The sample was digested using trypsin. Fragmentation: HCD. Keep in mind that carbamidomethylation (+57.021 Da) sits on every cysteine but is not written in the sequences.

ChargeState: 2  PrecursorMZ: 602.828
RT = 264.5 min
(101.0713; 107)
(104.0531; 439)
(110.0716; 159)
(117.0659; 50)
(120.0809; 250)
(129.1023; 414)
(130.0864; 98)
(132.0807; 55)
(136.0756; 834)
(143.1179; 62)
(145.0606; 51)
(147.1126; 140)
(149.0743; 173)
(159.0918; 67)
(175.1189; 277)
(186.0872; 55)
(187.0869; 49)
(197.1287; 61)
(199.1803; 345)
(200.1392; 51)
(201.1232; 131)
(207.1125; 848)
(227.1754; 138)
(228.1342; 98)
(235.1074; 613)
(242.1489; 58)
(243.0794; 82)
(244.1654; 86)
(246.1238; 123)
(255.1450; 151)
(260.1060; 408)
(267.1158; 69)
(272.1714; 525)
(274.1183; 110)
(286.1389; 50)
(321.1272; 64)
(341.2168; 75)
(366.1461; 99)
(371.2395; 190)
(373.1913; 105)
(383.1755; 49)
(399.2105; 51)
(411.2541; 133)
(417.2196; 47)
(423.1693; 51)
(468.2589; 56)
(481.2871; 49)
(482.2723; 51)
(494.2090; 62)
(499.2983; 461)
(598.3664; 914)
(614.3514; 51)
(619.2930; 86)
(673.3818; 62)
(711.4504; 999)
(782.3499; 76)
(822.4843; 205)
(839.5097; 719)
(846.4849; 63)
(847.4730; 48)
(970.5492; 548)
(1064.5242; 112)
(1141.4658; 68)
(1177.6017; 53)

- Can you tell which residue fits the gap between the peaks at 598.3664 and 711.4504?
  The separation is 113.0840, consistent with leucine or isoleucine (L/I) at residue mass 113.0841.

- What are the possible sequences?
  AYMQLVQVPR
How sure: 99%

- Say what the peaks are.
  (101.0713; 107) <imm(Q)>
(104.0531; 439) <imm(M)>
(110.0716; 159) <?>
(117.0659; 50) <?>
(120.0809; 250) <?>
(129.1023; 414) <?>
(130.0864; 98) <?>
(132.0807; 55) <?>
(136.0756; 834) <imm(Y)>
(143.1179; 62) <?>
(145.0606; 51) <?>
(147.1126; 140) <?>
(149.0743; 173) <?>
(159.0918; 67) <?>
(175.1189; 277) <y1>
(186.0872; 55) <?>
(187.0869; 49) <?>
(197.1287; 61) <internal VP>
(199.1803; 345) <?>
(200.1392; 51) <internal VQ-CO>
(201.1232; 131) <?>
(207.1125; 848) <a2>
(227.1754; 138) <?>
(228.1342; 98) <internal VQ>
(235.1074; 613) <b2>
(242.1489; 58) <internal QL>
(243.0794; 82) <?>
(244.1654; 86) <?>
(246.1238; 123) <?>
(255.1450; 151) <y2-NH3>
(260.1060; 408) <internal MQ>
(267.1158; 69) <?>
(272.1714; 525) <y2>
(274.1183; 110) <?>
(286.1389; 50) <?>
(321.1272; 64) <?>
(341.2168; 75) <internal QLV>
(366.1461; 99) <b3>
(371.2395; 190) <y3>
(373.1913; 105) <internal MQL>
(383.1755; 49) <?>
(399.2105; 51) <?>
(411.2541; 133) <?>
(417.2196; 47) <?>
(423.1693; 51) <internal YMQ>
(468.2589; 56) <?>
(481.2871; 49) <y4-H2O>
(482.2723; 51) <y4-NH3>
(494.2090; 62) <b4>
(499.2983; 461) <y4>
(598.3664; 914) <y5>
(614.3514; 51) <?>
(619.2930; 86) <?>
(673.3818; 62) <?>
(711.4504; 999) <y6>
(782.3499; 76) <?>
(822.4843; 205) <y7-NH3>
(839.5097; 719) <y7>
(846.4849; 63) <?>
(847.4730; 48) <?>
(970.5492; 548) <y8>
(1064.5242; 112) <?>
(1141.4658; 68) <?>
(1177.6017; 53) <?>

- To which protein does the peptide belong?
  Radial spoke head 14 homolog (RSPH14, Q9UHP6), residues 131 to 140.

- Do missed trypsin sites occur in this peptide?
  The peptide contains none.

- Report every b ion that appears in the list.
  b2, b3 and b4.